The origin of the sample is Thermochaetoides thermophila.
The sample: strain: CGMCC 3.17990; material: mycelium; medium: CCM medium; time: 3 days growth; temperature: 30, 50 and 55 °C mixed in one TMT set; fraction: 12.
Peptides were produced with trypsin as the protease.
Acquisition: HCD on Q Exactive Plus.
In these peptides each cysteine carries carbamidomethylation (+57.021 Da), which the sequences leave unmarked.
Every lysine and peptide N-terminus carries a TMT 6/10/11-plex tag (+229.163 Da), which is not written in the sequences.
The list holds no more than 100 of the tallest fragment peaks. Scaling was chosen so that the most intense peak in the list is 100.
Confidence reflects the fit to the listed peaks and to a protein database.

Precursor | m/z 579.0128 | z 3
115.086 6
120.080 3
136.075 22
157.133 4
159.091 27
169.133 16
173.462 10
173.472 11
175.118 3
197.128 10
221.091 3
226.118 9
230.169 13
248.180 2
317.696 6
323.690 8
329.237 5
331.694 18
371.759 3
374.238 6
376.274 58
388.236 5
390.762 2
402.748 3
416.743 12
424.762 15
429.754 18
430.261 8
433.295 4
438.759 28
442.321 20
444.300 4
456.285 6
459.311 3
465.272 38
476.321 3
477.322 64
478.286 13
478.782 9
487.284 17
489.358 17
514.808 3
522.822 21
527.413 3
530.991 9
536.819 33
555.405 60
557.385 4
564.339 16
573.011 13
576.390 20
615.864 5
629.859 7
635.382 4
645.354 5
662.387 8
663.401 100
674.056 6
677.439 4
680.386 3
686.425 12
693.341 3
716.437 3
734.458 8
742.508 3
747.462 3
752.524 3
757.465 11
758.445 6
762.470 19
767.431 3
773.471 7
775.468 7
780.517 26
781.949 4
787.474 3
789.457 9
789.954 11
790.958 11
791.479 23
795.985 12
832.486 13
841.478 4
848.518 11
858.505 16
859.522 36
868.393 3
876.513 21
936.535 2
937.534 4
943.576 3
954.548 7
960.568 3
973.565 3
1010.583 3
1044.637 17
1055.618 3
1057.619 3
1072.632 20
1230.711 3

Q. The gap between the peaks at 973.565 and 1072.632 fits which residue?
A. They sit 99.067 apart, and that matches valine (V) (residue mass 99.068).

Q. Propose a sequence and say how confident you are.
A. RFELTPVWTK, 99%

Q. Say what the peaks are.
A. 120.080 Imm-F; 159.091 Imm-W; 169.133 int. PV-CO; 197.128 int. PV; 230.169 tag ion; 323.690 y3-NH3++; 331.694 b3++; 376.274 y1; 388.236 b4++; 429.754 b5-H2O++; 430.261 y5++; 438.759 b5++; 459.311 y2-H2O; 477.322 y2; 487.284 b6++; 536.819 b7++; 573.011 p-H2O+++; 629.859 b8++; 645.354 b3-NH3; 663.401 y3; 680.386 b9++; 762.470 y4; 775.468 b4; 848.518 a5; 858.505 b5-H2O; 859.522 y5; 876.513 b5; 960.568 y6; 973.565 b6; 1044.637 a7; 1072.632 b7
Probable second peptide in the scan: VLIPQYGGTSIK (3+), giving 442.321 b2; 489.358 y2; 555.405 b3; 576.390 y3; 677.439 y4; 734.458 y5; 780.517 b5; 791.479 y6; 943.576 b6; 954.548 y7; 1057.619 b8